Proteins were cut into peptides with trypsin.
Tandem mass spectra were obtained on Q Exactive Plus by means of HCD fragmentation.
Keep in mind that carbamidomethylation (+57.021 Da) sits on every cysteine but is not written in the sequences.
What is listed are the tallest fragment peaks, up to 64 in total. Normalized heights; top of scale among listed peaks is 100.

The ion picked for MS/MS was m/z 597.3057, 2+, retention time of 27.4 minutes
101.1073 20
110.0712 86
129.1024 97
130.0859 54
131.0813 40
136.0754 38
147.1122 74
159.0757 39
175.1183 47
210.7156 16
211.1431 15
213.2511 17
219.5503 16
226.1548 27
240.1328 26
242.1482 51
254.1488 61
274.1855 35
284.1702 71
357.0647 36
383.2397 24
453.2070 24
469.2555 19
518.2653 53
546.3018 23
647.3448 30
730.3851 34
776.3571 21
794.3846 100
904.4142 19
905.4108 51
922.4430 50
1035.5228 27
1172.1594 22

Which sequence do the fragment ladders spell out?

With m/z 597.3057 and charge 2+, the precursor has a neutral mass of 1192.597 Da.

For the y series, read from the C-terminus and start from water plus a proton (19.018):
y1 147.1122: +128.0944 = K
y2 284.1702: +137.0580 = H
y3 383.2397: +99.0695 = V
y4 546.3018: +163.0621 = Y
y5 647.3448: +101.0430 = T
y6 794.3846: +147.0398 = M(+15.99)
y7 922.4430: +128.0584 = Q
y8 1035.5228: +113.0798 = L/I
Last y ion to whole peptide (MH+): 158.08 = a gap that fits A + S, or G + T (order open)

Reading, N- to C-terminus: <gap 158.08>LQM(+15.99)TYVHK (unresolved stretches are given as masses). Any L could be I.

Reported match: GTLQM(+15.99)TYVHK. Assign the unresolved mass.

158.08: GT, 158.069 by calculation
Peptide mass: 1192.591 Da (calculated).

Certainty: near certain, 99%
Fragment ions: y1 = 147.1122; y2 = 284.1702; y3 = 383.2397; y4 = 546.3018; y5 = 647.3448; y6 = 794.3846; y7 = 922.4430; y8 = 1035.5228; y8^2 = 518.2653; b2 = 159.0757; y1-18 = 129.1024; y1-17 = 130.0859; y6-64 = 730.3851; y7-17 = 905.4108; y7-17^2 = 453.2070; b3-18 = 254.1488; a2 = 131.0813; int. LQ = 242.1482; imm. K = 101.1073; imm. H = 110.0712; imm. Y = 136.0754